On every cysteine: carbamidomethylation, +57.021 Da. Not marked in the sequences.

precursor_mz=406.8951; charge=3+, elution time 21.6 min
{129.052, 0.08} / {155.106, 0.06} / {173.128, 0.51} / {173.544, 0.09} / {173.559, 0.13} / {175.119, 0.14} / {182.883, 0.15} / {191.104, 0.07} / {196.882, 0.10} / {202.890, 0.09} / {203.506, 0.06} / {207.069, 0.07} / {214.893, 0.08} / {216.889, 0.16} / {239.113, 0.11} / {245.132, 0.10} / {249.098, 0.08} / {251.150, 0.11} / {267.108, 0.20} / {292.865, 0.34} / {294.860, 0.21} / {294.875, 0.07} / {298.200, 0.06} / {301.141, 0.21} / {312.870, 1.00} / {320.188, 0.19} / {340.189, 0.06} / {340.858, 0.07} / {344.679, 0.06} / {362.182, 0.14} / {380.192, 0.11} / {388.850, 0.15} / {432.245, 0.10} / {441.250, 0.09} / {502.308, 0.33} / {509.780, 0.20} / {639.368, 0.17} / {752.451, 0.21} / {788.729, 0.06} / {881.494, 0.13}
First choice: SLHELHAQKR (high, 99%)
Mods: none
Elemental formula: C52H87N19O15
Monoisotopic mass: 1217.6629 Da
Mass error: +0.5 ppm
Intensity explained: 37%
Cleavages seen: 6 of 9
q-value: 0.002
Neutral mass: 1217.663 Da
Residues the ladder does not order: S1-L2, A7-K9
Peak annotations: a2+ 173.128, y1+ 175.119, y5++ 320.188, y8+++ 340.189, int(LHE-H2O) 362.182, int(LHE) 380.192, y7-H2O++ 432.245, y7++ 441.250, y4+ 502.308, y8++ 509.780, y5+ 639.368, y6+ 752.451, y7+ 881.494

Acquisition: Digestion enzyme: trypsin. Instrument used: Orbitrap Fusion.